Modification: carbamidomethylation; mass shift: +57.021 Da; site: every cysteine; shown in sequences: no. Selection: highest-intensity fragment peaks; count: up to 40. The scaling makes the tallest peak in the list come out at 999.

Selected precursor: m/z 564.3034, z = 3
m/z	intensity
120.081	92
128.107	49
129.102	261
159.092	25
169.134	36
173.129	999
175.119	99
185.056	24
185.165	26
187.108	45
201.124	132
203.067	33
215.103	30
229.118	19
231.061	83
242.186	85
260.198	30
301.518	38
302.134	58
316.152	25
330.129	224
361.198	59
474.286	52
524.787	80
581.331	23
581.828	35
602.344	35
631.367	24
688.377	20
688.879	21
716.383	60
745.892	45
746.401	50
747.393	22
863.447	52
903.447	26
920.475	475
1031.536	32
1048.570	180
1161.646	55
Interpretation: SLDDVLKGFNQLWR (99%)
Modified residues: none
Molecular formula: C77H119N21O22
Monoisotopic mass: 1689.8839 Da
Error: +2.7 ppm
Bonds covered: 11 of 13
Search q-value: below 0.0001
Residues the ladder does not order: S1-L2, D4-V5
Identified fragments: {"y1": 175.119, "y2": 361.198, "y3": 474.286, "y4": 602.344, "y5": 716.383, "y6": 863.447, "y7": 920.475, "y8": 1048.570, "y8^2": 524.787, "y9": 1161.646, "y9^2": 581.331, "y11^2": 688.377, "y12^2": 745.892, "b2": 201.124, "b3": 316.152, "y7-NH3": 903.447, "y8-NH3": 1031.536, "a2": 173.129, "internal-DV-CO": 187.108, "internal-DD-CO": 203.067, "internal-DV": 215.103, "internal-LD": 229.118, "internal-DD": 231.061, "internal-LK": 242.186, "internal-DDV": 330.129, "Imm-F": 120.081, "Imm-W": 159.092, "y11^2 13C": 688.879}

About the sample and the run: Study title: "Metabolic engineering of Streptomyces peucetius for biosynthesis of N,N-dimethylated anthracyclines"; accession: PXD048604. Sample origin: Streptomyces peucetius subsp. caesius. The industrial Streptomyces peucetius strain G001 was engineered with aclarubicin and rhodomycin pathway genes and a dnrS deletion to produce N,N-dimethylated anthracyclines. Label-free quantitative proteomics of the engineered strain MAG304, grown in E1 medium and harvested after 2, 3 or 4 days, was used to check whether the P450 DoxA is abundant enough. Enzymatic digestion was performed using trypsin. Acquisition details: instrument Q Exactive HF, fragmentation HCD.